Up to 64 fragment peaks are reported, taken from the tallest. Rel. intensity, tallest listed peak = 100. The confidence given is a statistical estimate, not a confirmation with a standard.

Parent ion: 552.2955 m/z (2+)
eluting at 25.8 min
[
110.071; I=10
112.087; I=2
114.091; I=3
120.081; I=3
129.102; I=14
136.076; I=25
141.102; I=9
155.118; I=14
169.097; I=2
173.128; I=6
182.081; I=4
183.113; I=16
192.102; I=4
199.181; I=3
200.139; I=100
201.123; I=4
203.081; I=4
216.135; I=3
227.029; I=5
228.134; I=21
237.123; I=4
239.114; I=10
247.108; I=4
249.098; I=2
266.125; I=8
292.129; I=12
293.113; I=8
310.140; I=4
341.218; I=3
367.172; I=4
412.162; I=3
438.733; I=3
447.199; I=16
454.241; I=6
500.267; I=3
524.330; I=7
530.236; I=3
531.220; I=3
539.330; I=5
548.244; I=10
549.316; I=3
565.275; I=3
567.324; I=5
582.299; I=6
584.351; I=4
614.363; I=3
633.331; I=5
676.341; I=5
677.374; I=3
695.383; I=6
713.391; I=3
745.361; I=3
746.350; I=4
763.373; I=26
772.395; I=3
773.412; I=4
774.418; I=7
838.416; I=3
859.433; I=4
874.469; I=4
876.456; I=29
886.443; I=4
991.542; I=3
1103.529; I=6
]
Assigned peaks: 182.081 -> y(1); 310.140 -> y(2); 447.199 -> y(3); 548.244 -> y(4); 676.341 -> y(5); 763.373 -> y(6); 876.456 -> y(7); 438.733 -> y(7)++; 228.134 -> b(2); 341.218 -> b(3); 292.129 -> y(2)-H2O; 293.113 -> y(2)-NH3; 530.236 -> y(4)-H2O; 531.220 -> y(4)-NH3; 745.361 -> y(6)-H2O; 746.350 -> y(6)-NH3; 859.433 -> y(7)-NH3; 200.139 -> a(2); 173.128 -> internal IS-CO; 183.113 -> internal IS-H2O; 201.123 -> internal IS; 216.135 -> internal SK; 239.114 -> internal TH; 266.125 -> internal HQ; 367.172 -> internal THQ; 454.241 -> internal SKTH; 110.071 -> H immonium; 136.076 -> Y immonium
Proposed peptides:
- NIISKTHQY: almost certain
Modifications: none
Theoretical neutral mass: 1102.5771 Da
Bond coverage: 7 of 8
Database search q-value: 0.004
From protein: Transmembrane protein 130 (TMEM130, Q8N3G9)
Species: Homo sapiens
Residues whose order the peaks leave open: N1-I2

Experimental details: The sample derives from Homo sapiens. Sample details: material: lung tumor tissue; clinical group: non-small cell lung carcinoma; extract: MHC class I immunoprecipitation (W6/32), eluted peptides. Enzyme field: none; sample not digested. Mass spectrometer: orbitrap.